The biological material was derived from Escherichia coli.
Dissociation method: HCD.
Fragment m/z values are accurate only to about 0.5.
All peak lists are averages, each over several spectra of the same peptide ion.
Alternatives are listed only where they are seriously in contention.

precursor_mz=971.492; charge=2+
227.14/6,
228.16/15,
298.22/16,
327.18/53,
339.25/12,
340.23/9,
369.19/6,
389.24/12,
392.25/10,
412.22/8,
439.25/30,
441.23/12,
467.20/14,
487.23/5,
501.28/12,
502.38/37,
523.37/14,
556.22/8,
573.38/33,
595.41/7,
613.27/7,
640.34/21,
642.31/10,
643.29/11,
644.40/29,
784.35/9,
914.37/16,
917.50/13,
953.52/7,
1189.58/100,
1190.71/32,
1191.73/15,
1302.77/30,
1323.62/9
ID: AENPDLISGENSAAALLEK [high]
PTMs: none
Molecular formula: C82H136N22O32
Organism: Escherichia coli
Stretches of unproven order: A1-P4, D5-L6, S8-G9, E10-A13, L17-K19
Assignments: y12 at 1189.58 | y4 at 502.38 | y5 at 573.38 | y12 M+1 at 1190.71 | y13 at 1302.77 | y6 at 644.40 | b6 at 640.34 | b3-NH3 at 298.22 | y10++ at 523.37 | y3 at 389.24 | b4 at 412.22 | y12++ at 595.41